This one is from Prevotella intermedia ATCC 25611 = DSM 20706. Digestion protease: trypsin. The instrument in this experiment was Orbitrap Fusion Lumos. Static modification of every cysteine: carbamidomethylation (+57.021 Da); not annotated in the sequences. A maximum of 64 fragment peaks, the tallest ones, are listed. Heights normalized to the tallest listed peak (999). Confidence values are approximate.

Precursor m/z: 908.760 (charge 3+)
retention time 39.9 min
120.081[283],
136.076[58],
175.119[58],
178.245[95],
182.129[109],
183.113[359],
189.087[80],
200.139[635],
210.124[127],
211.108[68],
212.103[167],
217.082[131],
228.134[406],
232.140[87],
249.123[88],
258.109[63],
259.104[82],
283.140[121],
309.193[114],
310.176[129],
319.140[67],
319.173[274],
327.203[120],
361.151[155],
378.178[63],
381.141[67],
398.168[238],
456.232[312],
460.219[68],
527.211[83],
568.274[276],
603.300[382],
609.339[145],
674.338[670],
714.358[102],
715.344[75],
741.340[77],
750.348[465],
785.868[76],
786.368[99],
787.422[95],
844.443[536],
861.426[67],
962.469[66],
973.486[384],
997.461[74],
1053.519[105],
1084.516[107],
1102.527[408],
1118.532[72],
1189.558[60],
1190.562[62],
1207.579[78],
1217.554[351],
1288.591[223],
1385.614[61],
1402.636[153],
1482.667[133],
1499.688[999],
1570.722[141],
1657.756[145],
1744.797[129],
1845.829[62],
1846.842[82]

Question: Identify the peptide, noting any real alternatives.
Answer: QVVSNGFFTSSAPNADEEGIAFHSGR
ID confidence: 99%

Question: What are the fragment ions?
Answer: 120.081 = immonium F; 175.119 = y1; 189.087 = TS internal; 200.139 = a2; 210.124 = b2-H2O; 211.108 = b2-NH3; 212.103 = PN internal; 228.134 = b2; 232.140 = y2; 249.123 = FT internal; 259.104 = SNG internal; 283.140 = APN internal; 309.193 = b3-H2O; 310.176 = b3-NH3; 319.140 = NGF internal; 319.173 = y3; 327.203 = b3; 398.168 = PNAD internal; 456.232 = y4; 527.211 = PNADE internal; 568.274 = b6-NH3; 603.300 = y5; 674.338 = y6; 714.358 = b7-H2O; 715.344 = b7-NH3; 741.340 = y14-H2O²⁺; 750.348 = y14²⁺; 785.868 = y15²⁺; 786.368 = y15²⁺ M+1; 787.422 = y7; 844.443 = y8; 861.426 = b8-H2O; 962.469 = b9-H2O; 973.486 = y9; 1084.516 = y10-H2O; 1102.527 = y10; 1207.579 = b12-H2O; 1217.554 = y11; 1288.591 = y12; 1385.614 = y13-NH3; 1402.636 = y13; 1482.667 = y14-NH3; 1499.688 = y14; 1570.722 = y15; 1657.756 = y16; 1744.797 = y17; 1845.829 = y18; 1846.842 = y18 M+1

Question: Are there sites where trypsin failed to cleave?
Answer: None were missed.

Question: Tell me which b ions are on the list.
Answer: b2 and b3.

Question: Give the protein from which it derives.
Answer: Phytase esterase (CTM62_01760, A0A2D3L4S2), residues 81 to 106; the same sequence is also encoded elsewhere (other genes: 1).

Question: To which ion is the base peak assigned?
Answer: m/z 1499.688 is y14: the last 14 residues (PNADEEGIAFHSGR), charge 1+.